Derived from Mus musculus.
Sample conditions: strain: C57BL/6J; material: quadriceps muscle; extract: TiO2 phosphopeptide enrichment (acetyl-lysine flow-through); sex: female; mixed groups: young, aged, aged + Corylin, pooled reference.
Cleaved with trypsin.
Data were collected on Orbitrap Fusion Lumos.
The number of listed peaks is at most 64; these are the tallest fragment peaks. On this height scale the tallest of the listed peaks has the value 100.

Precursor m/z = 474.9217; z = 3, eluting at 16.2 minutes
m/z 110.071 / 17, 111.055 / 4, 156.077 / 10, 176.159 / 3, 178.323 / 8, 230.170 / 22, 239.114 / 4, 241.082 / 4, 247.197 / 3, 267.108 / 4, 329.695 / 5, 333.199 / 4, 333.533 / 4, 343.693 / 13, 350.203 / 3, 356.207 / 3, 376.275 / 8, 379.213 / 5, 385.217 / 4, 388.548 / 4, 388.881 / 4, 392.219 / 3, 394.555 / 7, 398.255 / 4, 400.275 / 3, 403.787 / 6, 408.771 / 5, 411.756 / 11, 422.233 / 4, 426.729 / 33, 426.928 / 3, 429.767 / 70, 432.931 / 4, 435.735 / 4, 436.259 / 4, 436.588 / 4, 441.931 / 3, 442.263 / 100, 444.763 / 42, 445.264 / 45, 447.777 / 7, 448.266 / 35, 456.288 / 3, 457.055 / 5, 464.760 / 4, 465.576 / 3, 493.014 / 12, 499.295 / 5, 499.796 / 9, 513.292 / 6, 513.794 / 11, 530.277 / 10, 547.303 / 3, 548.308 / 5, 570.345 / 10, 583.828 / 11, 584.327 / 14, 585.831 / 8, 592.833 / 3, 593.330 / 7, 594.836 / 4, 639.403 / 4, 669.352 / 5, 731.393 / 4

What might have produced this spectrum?
[+229.1629]-GAGDRPS[+79.9663]PK[+229.1629] (0.99)

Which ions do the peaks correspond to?
mz,ion
376.275,y1
530.277,b4
343.693,b5++
392.219,b6++
639.403,y4-H3PO4
398.255,y5-H3PO4++
669.352,b5-NH3
426.729,b7-H3PO4++
442.263,precursor-H3PO4+++
230.170,tag ion

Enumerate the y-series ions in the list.
y1.